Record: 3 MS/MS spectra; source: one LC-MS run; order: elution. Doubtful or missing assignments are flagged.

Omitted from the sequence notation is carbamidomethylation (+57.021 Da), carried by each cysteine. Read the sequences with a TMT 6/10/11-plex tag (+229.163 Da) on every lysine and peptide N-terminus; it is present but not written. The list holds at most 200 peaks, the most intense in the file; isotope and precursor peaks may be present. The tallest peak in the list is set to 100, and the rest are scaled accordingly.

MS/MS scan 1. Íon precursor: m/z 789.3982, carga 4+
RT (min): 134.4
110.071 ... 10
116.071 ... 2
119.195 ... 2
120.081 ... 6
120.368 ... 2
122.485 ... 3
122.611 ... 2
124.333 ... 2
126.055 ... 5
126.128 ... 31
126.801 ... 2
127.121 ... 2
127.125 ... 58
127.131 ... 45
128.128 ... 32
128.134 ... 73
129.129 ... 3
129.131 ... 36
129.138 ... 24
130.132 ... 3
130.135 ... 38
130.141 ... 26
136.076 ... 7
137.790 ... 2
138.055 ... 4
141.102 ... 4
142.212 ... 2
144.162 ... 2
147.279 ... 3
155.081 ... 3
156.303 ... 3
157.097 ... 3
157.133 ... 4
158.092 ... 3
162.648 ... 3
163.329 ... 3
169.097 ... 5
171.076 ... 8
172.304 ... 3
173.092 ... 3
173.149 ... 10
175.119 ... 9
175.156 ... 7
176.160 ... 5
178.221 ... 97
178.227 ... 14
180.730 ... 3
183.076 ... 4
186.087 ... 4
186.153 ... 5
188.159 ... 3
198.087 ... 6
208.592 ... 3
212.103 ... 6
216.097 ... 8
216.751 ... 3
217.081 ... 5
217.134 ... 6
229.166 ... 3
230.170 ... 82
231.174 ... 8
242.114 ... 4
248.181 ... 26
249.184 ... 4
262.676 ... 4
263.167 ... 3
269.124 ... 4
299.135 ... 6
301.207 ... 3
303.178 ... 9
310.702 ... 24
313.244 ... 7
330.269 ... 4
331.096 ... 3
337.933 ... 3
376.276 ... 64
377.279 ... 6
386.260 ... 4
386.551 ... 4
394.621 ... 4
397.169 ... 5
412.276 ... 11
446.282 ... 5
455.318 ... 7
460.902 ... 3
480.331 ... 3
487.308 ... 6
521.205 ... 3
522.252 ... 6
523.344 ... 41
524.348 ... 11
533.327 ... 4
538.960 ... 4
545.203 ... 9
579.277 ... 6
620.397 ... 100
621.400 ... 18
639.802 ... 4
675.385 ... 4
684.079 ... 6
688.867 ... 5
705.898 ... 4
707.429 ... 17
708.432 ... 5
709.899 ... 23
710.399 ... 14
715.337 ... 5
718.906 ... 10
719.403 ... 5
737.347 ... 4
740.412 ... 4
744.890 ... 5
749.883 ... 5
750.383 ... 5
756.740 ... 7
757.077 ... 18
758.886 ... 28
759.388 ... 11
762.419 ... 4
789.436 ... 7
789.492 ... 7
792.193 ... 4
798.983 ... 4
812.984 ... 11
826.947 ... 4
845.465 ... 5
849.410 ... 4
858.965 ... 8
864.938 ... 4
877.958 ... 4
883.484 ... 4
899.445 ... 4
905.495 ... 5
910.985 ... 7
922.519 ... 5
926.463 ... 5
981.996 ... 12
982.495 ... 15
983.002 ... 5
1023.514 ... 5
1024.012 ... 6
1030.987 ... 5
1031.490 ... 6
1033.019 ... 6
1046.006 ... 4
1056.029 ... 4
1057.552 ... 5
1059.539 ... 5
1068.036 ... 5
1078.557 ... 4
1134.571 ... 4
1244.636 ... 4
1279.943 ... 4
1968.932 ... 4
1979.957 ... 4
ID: S(ph)ISGTSTSEKPNSMDTANTSPFK
Assignment confidence: about even, 55%
Runners-up: SISGTSTS(ph)EKPNSMDTANTSPFK (less likely, 20%); SISGTST(ph)SEKPNSMDTANTSPFK (less likely, 20%)
From protein: RAS protein activator like 2 (Rasal2, E9PW37)
Residues: 163-185
Peak identities (first sequence): immonium F 120.081, tag reporter 126.128, tag reporter 127.121, tag reporter 127.125, tag reporter 127.131, tag reporter 128.128, tag reporter 128.134, tag reporter 129.129, tag reporter 129.131, tag reporter 129.138, tag reporter 130.132, tag reporter 130.135, tag reporter 130.141, whole tag 230.170, whole tag M+1 231.174, int(PNS) 299.135, y3 2+ 310.702, y1 376.276, y1 M+1 377.279, b1 397.169, b2-H3PO4 412.276, y2 523.344, y2 M+1 524.348, int(PNSMD) 545.203, b3-H2O 579.277, y3 620.397, y3 M+1 621.400, int(TSEK) 675.385, y4 707.429, y4 M+1 708.432, b10-H3PO4 2+ 709.899, b10-H3PO4 2+ M+1 710.399, b5-H2O 737.347, b10-H2O 2+ 749.883, b10-H2O 2+ M+1 750.383, b10 2+ 758.886, b10 2+ M+1 759.388, b7-H3PO4 845.465, b13-H3PO4 2+ 858.965, b13-NH3 2+ 899.445, y6-NH3 905.495, y6 922.519, b15-H3PO4 2+ 981.996, b15-H3PO4 2+ M+1 982.495, b15-H3PO4 2+ M+2 983.002, b15 2+ 1030.987, b15 2+ M+1 1031.490, b17-H3PO4 2+ 1068.036

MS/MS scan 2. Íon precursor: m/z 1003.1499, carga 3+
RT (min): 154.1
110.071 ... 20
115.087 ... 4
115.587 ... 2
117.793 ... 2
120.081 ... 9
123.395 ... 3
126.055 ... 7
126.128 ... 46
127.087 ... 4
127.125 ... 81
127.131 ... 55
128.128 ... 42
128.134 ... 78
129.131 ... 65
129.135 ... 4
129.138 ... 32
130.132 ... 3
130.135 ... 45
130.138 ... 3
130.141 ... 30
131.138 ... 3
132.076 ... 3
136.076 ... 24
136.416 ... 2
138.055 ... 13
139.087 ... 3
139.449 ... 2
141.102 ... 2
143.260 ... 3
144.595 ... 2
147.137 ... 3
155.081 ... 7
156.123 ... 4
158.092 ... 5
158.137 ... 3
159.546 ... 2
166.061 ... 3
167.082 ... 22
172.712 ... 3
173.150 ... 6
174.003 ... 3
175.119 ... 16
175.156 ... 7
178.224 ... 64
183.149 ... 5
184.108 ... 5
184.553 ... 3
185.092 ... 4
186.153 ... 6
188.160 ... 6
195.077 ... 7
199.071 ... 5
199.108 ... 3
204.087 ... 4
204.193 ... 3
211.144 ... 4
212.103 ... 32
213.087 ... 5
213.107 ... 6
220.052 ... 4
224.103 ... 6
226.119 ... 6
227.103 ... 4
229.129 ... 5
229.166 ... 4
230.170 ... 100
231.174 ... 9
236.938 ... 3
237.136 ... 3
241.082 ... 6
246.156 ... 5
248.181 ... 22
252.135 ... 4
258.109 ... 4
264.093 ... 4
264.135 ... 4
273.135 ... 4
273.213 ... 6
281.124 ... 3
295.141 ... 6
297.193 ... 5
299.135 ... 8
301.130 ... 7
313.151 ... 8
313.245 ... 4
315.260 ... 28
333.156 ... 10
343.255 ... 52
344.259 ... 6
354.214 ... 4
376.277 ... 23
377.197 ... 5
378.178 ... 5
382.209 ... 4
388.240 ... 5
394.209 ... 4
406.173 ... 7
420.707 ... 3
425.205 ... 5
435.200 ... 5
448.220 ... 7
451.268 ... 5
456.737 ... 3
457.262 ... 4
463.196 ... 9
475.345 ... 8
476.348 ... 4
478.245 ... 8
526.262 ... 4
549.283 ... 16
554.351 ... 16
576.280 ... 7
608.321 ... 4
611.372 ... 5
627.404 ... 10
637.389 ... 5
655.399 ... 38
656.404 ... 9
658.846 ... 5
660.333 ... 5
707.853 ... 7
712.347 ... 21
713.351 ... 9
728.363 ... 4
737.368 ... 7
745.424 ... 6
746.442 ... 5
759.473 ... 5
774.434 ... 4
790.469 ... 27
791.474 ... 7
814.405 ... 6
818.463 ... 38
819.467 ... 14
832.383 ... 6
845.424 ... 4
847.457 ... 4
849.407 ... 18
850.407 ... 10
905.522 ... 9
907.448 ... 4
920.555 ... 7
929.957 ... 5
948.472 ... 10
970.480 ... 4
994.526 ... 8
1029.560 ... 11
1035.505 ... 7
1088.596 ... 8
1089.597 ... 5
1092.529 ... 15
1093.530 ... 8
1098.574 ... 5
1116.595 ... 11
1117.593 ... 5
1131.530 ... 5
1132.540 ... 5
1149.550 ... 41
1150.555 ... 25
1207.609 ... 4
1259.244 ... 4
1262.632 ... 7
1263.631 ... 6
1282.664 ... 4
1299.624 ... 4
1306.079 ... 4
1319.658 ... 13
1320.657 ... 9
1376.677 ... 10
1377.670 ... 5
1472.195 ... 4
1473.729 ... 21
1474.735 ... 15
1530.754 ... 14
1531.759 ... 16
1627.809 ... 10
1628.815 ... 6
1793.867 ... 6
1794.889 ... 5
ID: LPNTYPNSPS(ph)PGPGGLGGSVHYATMAR
Assignment confidence: more likely than not, 80%
Runners-up: LPNTYPNS(ph)PSPGPGGLGGSVHYATMAR (less likely, 15%)
From protein: Dedicator of cytokinesis protein 7 (Dock7, Q8R1A4)
Residues: 855-881
Peak identities (first sequence): immonium H 110.071, tag reporter 126.128, int(PG-CO) 127.087, tag reporter 127.125, tag reporter 127.131, tag reporter 128.128, tag reporter 128.134, tag reporter 129.131, tag reporter 129.135, tag reporter 129.138, tag reporter 130.132, tag reporter 130.135, tag reporter 130.138, tag reporter 130.141, tag reporter 131.138, immonium Y 136.076, int(PG) 155.081, y1-NH3 158.092, int(SP-H2O) 167.082, y1 175.119, int(PN-CO) 184.108, int(SP) 185.092, int(PN) 212.103, int(PN) M+1 213.107, y2-NH3 229.129, whole tag 230.170, whole tag M+1 231.174, int(VH) 237.136, y2 246.156, int(PGP) 252.135, int(HY-CO) 273.135, int(PNS-H2O) 281.124, int(PNT-H2O) 295.141, int(PNS) 299.135, int(HY) 301.130, int(PNT) 313.151, a1 315.260, b1 343.255, b1 M+1 344.259, y3 377.197, int(PGGLG) 382.209, y7 2+ 425.205, y4 478.245, y5 549.283, b3 554.351, a4 627.404, b4-H2O 637.389, b4 655.399, b4 M+1 656.404, y13 2+ 660.333, y6 712.347, y6 M+1 713.351, y15-H2O 2+ 728.363, y15 2+ 737.368, a5 790.469, a5 M+1 791.474, y17 2+ 814.405, b5 818.463, b5 M+1 819.467, y7-NH3 832.383, y7 849.407, y7 M+1 850.407, y8 948.472, b7 1029.560, y9 1035.505, a8 1088.596, a8 M+1 1089.597, y10 1092.529, y10 M+1 1093.530, b8-H2O 1098.574, b8 1116.595, b8 M+1 1117.593, y11-H2O 1131.530, y11-H2O M+1 1132.540, y11 1149.550, y11 M+1 1150.555, y12 1262.632, y12 M+1 1263.631, b10-H3PO4 1282.664, y13 1319.658, y13 M+1 1320.657, y14 1376.677, y14 M+1 1377.670, y15 1473.729, y15 M+1 1474.735, y16 1530.754, y16 M+1 1531.759, y17 1627.809, y17 M+1 1628.815, y19-H3PO4 1793.867

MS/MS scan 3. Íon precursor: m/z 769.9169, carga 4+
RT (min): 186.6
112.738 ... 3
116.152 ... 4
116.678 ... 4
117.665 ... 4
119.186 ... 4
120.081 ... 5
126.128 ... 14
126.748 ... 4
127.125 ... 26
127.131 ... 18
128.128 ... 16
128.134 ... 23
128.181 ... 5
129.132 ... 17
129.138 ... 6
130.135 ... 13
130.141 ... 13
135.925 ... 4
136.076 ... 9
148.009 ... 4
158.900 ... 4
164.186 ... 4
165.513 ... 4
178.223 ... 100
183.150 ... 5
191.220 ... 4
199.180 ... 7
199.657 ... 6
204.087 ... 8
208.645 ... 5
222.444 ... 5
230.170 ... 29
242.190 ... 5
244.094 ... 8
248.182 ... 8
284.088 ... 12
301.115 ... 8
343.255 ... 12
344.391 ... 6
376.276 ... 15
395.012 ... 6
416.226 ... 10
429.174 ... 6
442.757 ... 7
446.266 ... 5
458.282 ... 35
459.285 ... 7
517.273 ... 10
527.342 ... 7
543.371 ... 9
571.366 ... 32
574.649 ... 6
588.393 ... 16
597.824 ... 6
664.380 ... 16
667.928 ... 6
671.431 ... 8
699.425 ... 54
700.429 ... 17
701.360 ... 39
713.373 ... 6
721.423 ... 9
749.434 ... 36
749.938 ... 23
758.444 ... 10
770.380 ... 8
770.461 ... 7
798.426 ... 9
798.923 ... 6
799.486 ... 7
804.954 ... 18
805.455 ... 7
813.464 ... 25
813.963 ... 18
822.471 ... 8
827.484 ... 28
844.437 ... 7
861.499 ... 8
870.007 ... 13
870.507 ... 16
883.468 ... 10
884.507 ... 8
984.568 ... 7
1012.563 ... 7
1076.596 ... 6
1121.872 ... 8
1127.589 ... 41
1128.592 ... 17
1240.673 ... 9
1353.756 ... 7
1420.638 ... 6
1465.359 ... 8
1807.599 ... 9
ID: LDLQQGQDLLQGLSKLS(ph)PSTSGPR
Assignment confidence: almost certain, 98%
Runners-up: n/a
Mods: phosphorylation on S17
Error: +0.4 ppm
Cleavages seen: 15 of 23
From protein: Putative helicase MOV-10 (Mov10, P23249)
Residues: 954-977
Peak identities: tag reporter 126.128, tag reporter 127.125, tag reporter 127.131, tag reporter 128.128, tag reporter 128.134, tag reporter 129.132, tag reporter 129.138, tag reporter 130.135, tag reporter 130.141, whole tag 230.170, int(QD) 244.094, int(GQD) 301.115, b1 343.255, y4 416.226, int(QGQD) 429.174, b2 458.282, b2 M+1 459.285, y5 517.273, a3 543.371, b3 571.366, y11-H3PO4 2+ 664.380, a4 671.431, b4 699.425, b4 M+1 700.429, y7 701.360, y11 2+ 713.373, y13-H3PO4 2+ 749.434, y13-H3PO4 2+ M+1 749.938, y13 2+ 798.426, y13 2+ M+1 798.923, a5 799.486, y14-H3PO4 2+ 813.464, y14-H3PO4 2+ M+1 813.963, b5 827.484, y15-H3PO4 2+ 870.007, y15-H3PO4 2+ M+1 870.507, y9-H3PO4 883.468, b6 884.507, a7 984.568, b7 1012.563, y19-H3PO4 2+ 1076.596, b8 1127.589, b8 M+1 1128.592, b9 1240.673, b10 1353.756

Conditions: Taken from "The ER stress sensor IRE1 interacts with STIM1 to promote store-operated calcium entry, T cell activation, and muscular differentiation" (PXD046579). The sample was prepared from Mus musculus. Experimental condition: strain: mouse embryonic fibroblasts; material: cells; medium: 25 mM glucose medium; extract: Fe-NTA phosphopeptide enrichment; mixed genotypes: IRE1 knockout and IRE1 knockout with IRE1-HA re-expression. Digestion enzyme: trypsin. The fragmentation method was HCD, and the measurements were made on Orbitrap Fusion Lumos.